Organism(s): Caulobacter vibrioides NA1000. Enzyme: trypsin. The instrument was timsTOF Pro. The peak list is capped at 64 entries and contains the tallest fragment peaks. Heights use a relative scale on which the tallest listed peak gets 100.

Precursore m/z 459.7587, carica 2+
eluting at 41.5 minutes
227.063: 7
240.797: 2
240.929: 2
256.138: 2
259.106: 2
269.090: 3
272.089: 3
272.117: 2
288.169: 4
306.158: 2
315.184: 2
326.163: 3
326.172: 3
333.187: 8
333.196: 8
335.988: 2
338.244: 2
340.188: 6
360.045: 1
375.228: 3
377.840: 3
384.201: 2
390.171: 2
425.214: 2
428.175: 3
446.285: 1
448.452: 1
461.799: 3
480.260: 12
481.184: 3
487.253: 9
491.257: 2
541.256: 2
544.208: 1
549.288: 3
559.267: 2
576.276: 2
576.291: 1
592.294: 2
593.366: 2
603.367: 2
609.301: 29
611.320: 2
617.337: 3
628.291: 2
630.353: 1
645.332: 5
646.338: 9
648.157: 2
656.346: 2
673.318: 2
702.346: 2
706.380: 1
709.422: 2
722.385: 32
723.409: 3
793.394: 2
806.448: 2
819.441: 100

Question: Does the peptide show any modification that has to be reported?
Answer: No.

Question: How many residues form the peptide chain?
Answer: Peptide length = 7 residues.

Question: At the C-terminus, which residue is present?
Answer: The residue is lysine (K).

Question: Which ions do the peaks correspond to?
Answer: 333.20 y2 +WK, 480.26 y3 +F, 609.30 y4 +E, 722.39 y5 +L, 819.44 y6 +P, 315.18 y2-H2O, 340.19 int(PLE), 487.25 int(PLEF)

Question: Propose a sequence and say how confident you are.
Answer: VPLEFWK
Confidence: 99%

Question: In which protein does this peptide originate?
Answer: Endonuclease (CCNA_00579, A0A0H3C426), residues 489 to 495.

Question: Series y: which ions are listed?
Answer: y2, y3, y4, y5 and y6.